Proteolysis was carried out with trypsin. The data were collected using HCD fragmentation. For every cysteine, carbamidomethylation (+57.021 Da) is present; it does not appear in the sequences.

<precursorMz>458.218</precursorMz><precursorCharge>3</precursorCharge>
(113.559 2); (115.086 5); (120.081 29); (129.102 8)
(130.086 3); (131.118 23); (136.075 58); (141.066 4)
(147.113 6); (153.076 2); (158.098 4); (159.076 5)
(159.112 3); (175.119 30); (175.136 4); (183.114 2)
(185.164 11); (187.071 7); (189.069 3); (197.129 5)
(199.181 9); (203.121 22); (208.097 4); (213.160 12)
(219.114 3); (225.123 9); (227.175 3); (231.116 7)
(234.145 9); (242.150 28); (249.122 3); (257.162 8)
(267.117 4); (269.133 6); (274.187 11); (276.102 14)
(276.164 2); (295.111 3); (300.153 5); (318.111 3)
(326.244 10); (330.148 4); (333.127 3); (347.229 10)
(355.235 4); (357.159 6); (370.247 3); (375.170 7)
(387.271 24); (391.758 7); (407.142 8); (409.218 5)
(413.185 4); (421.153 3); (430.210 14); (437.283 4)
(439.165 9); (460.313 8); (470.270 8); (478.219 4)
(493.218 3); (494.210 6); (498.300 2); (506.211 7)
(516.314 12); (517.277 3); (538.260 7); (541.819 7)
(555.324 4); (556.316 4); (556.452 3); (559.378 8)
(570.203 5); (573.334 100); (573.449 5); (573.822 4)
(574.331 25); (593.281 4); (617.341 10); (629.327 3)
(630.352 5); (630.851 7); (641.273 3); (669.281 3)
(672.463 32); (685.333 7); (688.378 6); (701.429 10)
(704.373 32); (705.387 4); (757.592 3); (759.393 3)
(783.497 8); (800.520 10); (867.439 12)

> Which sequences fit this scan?
1) MVSGMYMGELVR: very high

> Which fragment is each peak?
| m/z | ion |
|---|---|
| 175.119 | y1 |
| 274.187 | y2 |
| 387.271 | y3 |
| 516.314 | y4 |
| 573.334 | y5 |
| 704.373 | y6 |
| 867.439 | y7 |
| 231.116 | b2 |
| 375.170 | b4 |
| 506.211 | b5 |
| 257.162 | y2-NH3 |
| 370.247 | y3-NH3 |
| 498.300 | y4-H2O |
| 555.324 | y5-H2O |
| 357.159 | b4-H2O |
| 203.121 | a2 |
| 478.219 | a5 |
| 276.102 | int SGM |
| 300.153 | int GEL |
| 318.111 | int MGE |
| 439.165 | int SGMY |
| 136.075 | immonium Y |

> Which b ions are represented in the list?
b2, b4 and b5.

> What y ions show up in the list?
y1, y2, y3, y4, y5, y6 and y7.

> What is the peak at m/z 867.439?
m/z: 867.439 | Ion: y7 | Description: the last 7 residues (YMGELVR), charge 1+

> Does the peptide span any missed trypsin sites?
There are none.